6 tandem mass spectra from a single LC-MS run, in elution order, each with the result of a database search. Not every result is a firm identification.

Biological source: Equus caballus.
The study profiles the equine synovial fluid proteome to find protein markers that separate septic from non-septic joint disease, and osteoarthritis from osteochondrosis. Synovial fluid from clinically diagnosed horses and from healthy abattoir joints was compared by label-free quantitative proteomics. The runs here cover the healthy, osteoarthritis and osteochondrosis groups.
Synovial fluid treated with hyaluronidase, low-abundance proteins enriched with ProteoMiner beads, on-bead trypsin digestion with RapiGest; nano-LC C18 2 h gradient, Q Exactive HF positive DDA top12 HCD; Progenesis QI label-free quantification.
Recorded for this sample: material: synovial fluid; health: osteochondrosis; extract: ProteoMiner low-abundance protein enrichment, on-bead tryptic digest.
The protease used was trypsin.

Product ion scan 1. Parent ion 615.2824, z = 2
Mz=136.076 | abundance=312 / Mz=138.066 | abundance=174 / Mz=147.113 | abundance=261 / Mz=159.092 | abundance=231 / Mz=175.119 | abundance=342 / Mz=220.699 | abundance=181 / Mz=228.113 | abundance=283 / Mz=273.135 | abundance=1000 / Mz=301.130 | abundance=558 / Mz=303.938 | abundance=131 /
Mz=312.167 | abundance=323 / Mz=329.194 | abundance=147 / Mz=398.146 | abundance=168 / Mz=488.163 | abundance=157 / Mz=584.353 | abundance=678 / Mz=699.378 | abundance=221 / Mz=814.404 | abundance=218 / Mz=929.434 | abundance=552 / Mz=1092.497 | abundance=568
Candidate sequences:
* HYDDDAAIGPR - 0.75
Ion assignments: 136.076 [imm. Y], 175.119 [y1], 273.135 [a2], 301.130 [b2], 312.167 [y3-NH3], 329.194 [y3], 398.146 [b3-H2O], 584.353 [y6], 699.378 [y7], 814.404 [y8], 929.434 [y9], 1092.497 [y10]

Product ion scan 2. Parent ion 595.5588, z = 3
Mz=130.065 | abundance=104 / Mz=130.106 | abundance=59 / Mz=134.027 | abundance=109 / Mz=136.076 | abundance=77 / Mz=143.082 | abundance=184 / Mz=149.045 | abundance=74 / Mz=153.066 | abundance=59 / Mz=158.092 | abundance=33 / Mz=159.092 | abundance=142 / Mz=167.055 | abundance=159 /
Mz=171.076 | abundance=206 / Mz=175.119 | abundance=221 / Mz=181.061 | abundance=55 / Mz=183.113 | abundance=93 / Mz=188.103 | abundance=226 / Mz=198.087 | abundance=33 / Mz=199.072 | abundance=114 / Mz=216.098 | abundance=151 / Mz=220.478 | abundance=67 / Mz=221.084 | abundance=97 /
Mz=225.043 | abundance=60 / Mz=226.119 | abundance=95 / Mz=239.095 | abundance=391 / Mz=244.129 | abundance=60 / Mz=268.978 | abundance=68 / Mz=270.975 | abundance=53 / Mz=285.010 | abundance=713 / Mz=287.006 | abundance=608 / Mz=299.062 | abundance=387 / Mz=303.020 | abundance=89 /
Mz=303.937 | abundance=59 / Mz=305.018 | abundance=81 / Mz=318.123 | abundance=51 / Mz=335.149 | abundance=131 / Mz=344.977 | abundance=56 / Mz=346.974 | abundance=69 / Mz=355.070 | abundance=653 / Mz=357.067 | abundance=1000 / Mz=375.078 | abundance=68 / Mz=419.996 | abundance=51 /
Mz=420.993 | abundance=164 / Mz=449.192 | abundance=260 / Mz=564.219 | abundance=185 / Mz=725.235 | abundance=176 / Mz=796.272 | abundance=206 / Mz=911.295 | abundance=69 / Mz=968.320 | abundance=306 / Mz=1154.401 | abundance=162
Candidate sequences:
* NTDGDKWGDAC[Carbamidomethyl]DN[Deamidated]C[Carbamidomethyl]R - 0.65
Ion assignments: 158.092 [y1-NH3], 159.092 [imm. W], 175.119 [y1], 188.103 [a2], 198.087 [b2-H2O], 199.072 [b2-NH3], 216.098 [b2], 318.123 [y2-NH3], 335.149 [y2], 725.235 [y5], 796.272 [y6], 911.295 [y7], 968.320 [y8], 1154.401 [y9]

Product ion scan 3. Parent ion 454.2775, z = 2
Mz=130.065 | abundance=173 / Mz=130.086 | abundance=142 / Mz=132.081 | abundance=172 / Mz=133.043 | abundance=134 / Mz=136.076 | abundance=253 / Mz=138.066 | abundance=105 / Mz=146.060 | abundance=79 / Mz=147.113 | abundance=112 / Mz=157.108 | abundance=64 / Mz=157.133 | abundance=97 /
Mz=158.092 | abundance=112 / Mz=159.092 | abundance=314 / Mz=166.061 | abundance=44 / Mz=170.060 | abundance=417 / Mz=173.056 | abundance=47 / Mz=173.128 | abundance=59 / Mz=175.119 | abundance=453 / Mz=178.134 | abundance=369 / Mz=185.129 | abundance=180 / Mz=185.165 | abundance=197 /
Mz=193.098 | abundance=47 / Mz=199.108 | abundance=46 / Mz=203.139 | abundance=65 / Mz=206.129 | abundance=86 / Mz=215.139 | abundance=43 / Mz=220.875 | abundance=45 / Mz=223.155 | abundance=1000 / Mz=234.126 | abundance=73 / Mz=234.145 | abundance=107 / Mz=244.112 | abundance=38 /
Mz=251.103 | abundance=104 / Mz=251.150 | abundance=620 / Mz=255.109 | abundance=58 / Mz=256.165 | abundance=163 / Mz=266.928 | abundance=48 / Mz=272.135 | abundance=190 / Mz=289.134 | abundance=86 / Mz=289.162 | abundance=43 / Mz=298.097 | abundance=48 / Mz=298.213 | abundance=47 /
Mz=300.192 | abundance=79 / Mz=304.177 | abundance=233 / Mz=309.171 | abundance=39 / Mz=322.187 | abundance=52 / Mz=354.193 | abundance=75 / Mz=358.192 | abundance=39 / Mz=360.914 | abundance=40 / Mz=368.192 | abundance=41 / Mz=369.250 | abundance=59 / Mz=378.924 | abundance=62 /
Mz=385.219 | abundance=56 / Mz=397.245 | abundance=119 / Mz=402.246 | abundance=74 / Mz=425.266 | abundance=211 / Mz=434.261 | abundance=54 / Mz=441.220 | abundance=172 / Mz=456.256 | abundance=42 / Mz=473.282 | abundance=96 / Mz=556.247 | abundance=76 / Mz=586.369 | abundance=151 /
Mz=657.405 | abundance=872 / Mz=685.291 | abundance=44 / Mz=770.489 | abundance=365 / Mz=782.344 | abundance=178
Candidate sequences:
* HLALALNR - 0.99
Termini: one end was not made by the enzyme
Stretches of unproven order: none
Ion assignments: 157.108 [y1-H2O], 157.133 [internal LA-CO], 158.092 [y1-NH3], 175.119 [y1], 185.129 [internal LA], 223.155 [a2], 251.150 [b2], 256.165 [internal ALA], 272.135 [y2-NH3], 289.162 [y2], 298.213 [internal LAL], 304.177 [b3-H2O], 322.187 [b3], 369.250 [internal LALA], 385.219 [y3-NH3], 402.246 [y3], 456.256 [y4-NH3], 473.282 [y4], 586.369 [y5], 657.405 [y6], 770.489 [y7]

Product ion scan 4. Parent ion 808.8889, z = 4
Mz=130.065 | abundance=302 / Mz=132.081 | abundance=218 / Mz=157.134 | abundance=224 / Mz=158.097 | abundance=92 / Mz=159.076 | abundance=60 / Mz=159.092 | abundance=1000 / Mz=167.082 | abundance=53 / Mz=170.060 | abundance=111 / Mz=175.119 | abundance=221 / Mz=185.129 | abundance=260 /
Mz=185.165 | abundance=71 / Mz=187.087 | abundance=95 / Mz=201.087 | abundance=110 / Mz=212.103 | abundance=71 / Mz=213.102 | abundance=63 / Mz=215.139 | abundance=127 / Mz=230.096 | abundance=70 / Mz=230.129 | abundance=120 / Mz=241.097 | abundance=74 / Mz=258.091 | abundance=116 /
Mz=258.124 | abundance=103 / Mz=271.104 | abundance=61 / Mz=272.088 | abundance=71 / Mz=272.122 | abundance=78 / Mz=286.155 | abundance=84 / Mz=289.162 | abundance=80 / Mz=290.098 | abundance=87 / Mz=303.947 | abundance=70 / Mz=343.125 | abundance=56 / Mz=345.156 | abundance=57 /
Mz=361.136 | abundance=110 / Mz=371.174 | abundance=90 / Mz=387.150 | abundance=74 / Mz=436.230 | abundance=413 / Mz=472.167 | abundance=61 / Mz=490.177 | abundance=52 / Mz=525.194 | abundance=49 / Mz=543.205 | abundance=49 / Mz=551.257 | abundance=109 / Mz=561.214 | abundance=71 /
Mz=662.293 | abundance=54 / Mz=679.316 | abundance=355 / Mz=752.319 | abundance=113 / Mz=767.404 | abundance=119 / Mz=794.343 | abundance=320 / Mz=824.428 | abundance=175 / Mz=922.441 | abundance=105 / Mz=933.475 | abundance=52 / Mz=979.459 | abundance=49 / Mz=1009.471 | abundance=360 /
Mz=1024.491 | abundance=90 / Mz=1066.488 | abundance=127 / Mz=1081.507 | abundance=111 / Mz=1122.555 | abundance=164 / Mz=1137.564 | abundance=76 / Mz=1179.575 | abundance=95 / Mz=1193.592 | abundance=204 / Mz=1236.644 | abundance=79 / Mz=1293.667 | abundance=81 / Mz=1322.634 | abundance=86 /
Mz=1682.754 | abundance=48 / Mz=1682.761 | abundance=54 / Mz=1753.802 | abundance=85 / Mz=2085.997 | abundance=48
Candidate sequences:
* LAVTTH[Carbamidomethyl]GSPC[Carbamidomethyl]LVWASSDAEALSKDQDFNR - 0.55
* [Carbamidomethyl]-LAVTTHGSPC[Carbamidomethyl]LVWASSDAEALSKDQDFNR - 0.05
These differ only in where the modification sits.
Ion assignments (best match): 157.134 [a2], 159.076 [internal AS], 159.092 [imm. W], 175.119 [y1], 185.129 [b2], 201.087 [internal AE], 230.096 [internal PC[Carbamidomethyl]-CO], 230.129 [internal WA-CO], 258.091 [internal PC[Carbamidomethyl]], 258.124 [internal WA], 272.088 [internal SSD-H2O], 286.155 [internal VW], 289.162 [y2], 290.098 [internal SSD], 345.156 [internal WAS], 361.136 [internal ASSD], 371.174 [internal PC[Carbamidomethyl]L], 387.150 [internal DAEA], 436.230 [y3], 551.257 [y4], 662.293 [y5-NH3], 679.316 [y5], 794.343 [y6], 824.428 [b8], 922.441 [y7], 1009.471 [y8], 1081.507 [b10], 1122.555 [y9], 1193.592 [y10], 1293.667 [b12], 1322.634 [y11], 1682.761 [y15], 1753.802 [y16]

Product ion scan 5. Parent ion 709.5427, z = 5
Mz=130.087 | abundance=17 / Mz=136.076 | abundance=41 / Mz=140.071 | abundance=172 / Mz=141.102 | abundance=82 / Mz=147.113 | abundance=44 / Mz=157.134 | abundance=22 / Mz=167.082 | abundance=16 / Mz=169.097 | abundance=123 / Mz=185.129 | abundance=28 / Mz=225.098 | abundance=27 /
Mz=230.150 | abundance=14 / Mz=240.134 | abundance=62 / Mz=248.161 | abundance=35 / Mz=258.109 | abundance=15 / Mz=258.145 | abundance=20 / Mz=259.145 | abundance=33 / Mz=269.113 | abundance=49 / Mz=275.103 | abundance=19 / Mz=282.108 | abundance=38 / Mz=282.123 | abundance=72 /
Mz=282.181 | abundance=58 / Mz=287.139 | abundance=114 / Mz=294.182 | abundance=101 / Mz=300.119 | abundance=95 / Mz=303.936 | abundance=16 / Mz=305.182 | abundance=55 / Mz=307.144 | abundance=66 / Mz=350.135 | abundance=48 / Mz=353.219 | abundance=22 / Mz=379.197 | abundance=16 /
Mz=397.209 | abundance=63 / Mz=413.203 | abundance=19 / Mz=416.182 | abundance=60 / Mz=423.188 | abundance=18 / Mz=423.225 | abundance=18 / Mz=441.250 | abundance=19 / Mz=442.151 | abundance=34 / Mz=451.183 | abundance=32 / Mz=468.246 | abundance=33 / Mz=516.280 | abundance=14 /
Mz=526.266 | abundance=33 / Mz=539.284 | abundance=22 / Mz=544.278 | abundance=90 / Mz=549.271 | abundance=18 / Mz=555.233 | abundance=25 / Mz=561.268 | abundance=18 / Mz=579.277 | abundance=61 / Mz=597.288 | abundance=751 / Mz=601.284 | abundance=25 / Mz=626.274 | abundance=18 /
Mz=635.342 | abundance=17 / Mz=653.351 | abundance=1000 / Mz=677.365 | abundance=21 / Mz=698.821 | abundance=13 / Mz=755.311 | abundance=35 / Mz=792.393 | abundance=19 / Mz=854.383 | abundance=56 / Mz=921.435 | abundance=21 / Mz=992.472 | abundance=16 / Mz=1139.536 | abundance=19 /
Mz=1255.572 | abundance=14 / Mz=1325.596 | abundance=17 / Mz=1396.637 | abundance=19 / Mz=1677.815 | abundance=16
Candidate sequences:
* [Carbamidomethyl]-SHC[Carbamidomethyl]IAEVKEDDLPSDLPALAADFAEDKEIC[Carbamidomethyl]K - 0.30
* SH[Carbamidomethyl]C[Carbamidomethyl]IAEVKEDDLPSDLPALAADFAEDKEIC[Carbamidomethyl]K - 0.10
These differ only in where the modification sits.
Ion assignments (best match): 130.087 [y1-NH3], 147.113 [y1], 269.113 [b4-H2O^2+], 282.123 [b2], 307.144 [y2], 442.151 [b3], 549.271 [y4], 555.233 [b4], 561.268 [y9-H2O^2+], 626.274 [b5], 677.365 [y5], 698.821 [y12^2+], 755.311 [b6], 792.393 [y6], 854.383 [b7], 921.435 [y7], 992.472 [y8], 1139.536 [y9], 1325.596 [y11], 1396.637 [y12], 1677.815 [y15]

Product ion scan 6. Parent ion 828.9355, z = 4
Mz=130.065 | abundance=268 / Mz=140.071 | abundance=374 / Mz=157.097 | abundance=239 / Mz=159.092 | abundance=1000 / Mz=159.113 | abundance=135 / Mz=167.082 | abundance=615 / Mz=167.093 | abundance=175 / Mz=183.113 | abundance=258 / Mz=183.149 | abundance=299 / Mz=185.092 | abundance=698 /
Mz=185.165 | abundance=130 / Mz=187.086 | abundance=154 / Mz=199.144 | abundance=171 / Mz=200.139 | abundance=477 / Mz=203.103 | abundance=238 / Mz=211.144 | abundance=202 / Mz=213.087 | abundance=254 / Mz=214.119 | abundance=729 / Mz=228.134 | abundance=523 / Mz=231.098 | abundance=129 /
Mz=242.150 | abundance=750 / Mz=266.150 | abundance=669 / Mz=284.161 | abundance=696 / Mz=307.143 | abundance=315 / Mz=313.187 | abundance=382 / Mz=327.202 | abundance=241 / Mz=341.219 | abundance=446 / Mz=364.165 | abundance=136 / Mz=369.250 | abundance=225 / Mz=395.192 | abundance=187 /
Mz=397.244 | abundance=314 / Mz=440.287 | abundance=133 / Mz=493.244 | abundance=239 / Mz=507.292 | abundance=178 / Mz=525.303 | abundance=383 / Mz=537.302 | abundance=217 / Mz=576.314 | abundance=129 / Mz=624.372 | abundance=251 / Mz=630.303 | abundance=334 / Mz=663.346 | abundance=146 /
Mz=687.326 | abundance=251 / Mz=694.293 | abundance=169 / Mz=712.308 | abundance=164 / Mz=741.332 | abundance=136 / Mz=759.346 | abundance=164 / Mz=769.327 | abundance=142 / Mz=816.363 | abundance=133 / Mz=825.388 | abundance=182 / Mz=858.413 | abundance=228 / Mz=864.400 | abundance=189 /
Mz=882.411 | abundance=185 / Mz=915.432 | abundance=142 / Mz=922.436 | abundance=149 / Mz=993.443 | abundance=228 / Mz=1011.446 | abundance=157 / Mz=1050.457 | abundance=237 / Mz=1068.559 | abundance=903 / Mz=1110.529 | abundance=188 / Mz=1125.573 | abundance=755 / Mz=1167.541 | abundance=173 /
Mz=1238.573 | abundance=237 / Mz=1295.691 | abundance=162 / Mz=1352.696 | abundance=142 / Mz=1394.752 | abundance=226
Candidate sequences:
* ETWTGHIGEVQPSVLQVVNLPIVEH[Carbamidomethyl]SVC[Carbamidomethyl]K - 0.40
* ETWTGHIGEVQPSVLQVVNLPIVE[Carbamidomethyl]HSVC[Carbamidomethyl]K - 0.10
These differ only in where the modification sits.
Ion assignments (best match): 159.092 [imm. W], 203.103 [a2], 213.087 [b2-H2O], 231.098 [b2], 266.150 [internal PSV-H2O], 284.161 [internal PSV], 307.143 [y2], 313.187 [internal VVN], 327.202 [internal QVV], 341.219 [internal VLQ], 397.244 [internal PSVL], 440.287 [internal VLQV], 493.244 [y4], 525.303 [internal PSVLQ], 624.372 [internal PSVLQV], 687.326 [y5], 694.293 [b6-H2O], 712.308 [b6], 816.363 [y6], 825.388 [b7], 864.400 [b8-H2O], 882.411 [b8], 915.432 [y7], 993.443 [b9-H2O], 1011.446 [b9], 1110.529 [b10], 1125.573 [y9], 1238.573 [b11], 1352.696 [y11]